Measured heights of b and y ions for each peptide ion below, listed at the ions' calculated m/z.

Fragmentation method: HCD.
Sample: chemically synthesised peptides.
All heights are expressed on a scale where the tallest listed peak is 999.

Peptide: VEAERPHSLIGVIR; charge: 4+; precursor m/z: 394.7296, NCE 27
```text
144.6051 (3) "y2++"
175.1190 (133) "y1"
194.1394 (13) "y3++"
222.6501 (7) "y4++"
229.1183 (122) "b2"
273.8084 (8) "b7+++"
279.1921 (20) "y5++"
288.2030 (295) "y2"
300.1554 (13) "b3"
302.8191 (23) "b8+++"
340.5138 (4) "b9+++"
387.2714 (95) "y3"
397.2156 (9) "b11+++"
410.2090 (165) "b7++"
444.2929 (999) "y4"
449.9334 (46) "y12+++"
453.7250 (466) "b8++"
492.9476 (47) "y13+++"
510.2671 (136) "b9++"
557.3770 (250) "y5"
566.8091 (15) "b10++"
574.3566 (12) "y10++"
585.2991 (19) "b5"
595.3198 (39) "b11++"
638.8779 (29) "y11++"
670.4610 (42) "y6"
674.3964 (18) "y12++"
682.3519 (4) "b6"
757.4930 (34) "y7"
819.4108 (19) "b7"
906.4428 (29) "b8"
1019.5269 (6) "b9"
```

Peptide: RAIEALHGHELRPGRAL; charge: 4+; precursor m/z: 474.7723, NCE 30
```text
132.1019 (85) "y1"
203.1390 (8) "y2"
235.6397 (11) "b4++"
257.1608 (20) "y5++"
271.1583 (13) "b5++"
335.2114 (71) "y6++"
341.2296 (43) "b3"
369.2123 (50) "y10+++"
391.7534 (592) "y7++"
396.2298 (130) "b7++"
414.8987 (485) "y11+++"
424.7405 (72) "b8++"
452.5934 (40) "y12+++"
461.9250 (79) "b12+++"
470.2722 (265) "b4"
476.2724 (79) "y13+++"
493.2700 (70) "b9++"
494.2759 (13) "b13+++"
513.3143 (174) "y5"
519.2866 (17) "y14+++"
524.8041 (186) "y9++"
541.3093 (360) "b5"
553.3149 (999) "y10++"
556.9813 (15) "y15+++"
557.7913 (256) "b10++"
580.6603 (20) "y16+++"
614.3333 (38) "b11++"
621.8444 (578) "y11++"
654.3933 (449) "b6"
678.3864 (43) "y12++"
713.9049 (19) "y13++"
778.4262 (23) "y14++"
791.4523 (30) "b7"
848.4737 (25) "b8"
```

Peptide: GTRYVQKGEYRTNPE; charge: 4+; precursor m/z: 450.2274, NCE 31
```text
148.0604 (33) "y1"
159.0764 (19) "b2"
245.1132 (196) "y2"
289.1583 (21) "b5++"
315.1775 (59) "b3"
353.1876 (19) "b6++"
365.1806 (7) "y9+++"
417.2350 (11) "b7++"
445.7458 (40) "b8++"
446.9019 (38) "b11+++"
478.2408 (35) "b4"
480.5845 (74) "b12+++"
510.2671 (52) "b9++"
518.5988 (999) "b13+++"
550.9498 (6) "b14+++"
577.3093 (141) "b5"
669.8493 (7) "b11++"
705.3679 (172) "b6"
720.3731 (14) "b12++"
777.3946 (6) "b13++"
833.4628 (20) "b7"
```